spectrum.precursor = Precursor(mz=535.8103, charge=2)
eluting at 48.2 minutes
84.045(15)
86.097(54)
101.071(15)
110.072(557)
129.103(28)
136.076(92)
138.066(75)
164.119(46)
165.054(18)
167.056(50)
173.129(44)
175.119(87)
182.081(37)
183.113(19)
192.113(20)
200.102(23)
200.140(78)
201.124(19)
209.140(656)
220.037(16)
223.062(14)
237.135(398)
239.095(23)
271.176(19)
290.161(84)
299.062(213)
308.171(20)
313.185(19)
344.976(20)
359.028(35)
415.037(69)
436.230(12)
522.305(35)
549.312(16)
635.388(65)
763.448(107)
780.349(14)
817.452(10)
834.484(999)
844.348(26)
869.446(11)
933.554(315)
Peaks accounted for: 84.05: immonium Q-NH3 | 86.10: immonium L/I | 101.07: immonium Q | 110.07: immonium H | 136.08: immonium Y | 175.12: y(1) | 200.10: internal-AQ | 209.14: a(2) | 237.14: b(2) | 271.18: y(2)-NH3 | 290.16: b(3)-H2O | 308.17: b(3) | 313.19: internal-AQI | 436.23: b(4) | 522.31: y(4) | 549.31: b(5) | 635.39: y(5) | 763.45: y(6) | 817.45: y(7)-NH3 | 834.48: y(7) | 933.55: y(8)
Suggested sequence: HVAQIYAIR [high]
Formula: C49H79N15O12
Calculated mass: 1069.6033 Da
Explained intensity: 80%
Bonds covered: 6 of 8
Protein match: Small ribosomal subunit protein uS9 (RPS16, P62249)
Taxon: Homo sapiens
Observed mass: 1069.606 Da
Residues the ladder does not order: Y6-I8

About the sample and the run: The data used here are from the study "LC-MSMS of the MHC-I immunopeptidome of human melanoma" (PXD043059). organism=Homo sapiens. Sample conditions: extract: MHC class I immunoprecipitated peptides. No protease step here; the peptides were measured undigested. The data come from orbitrap.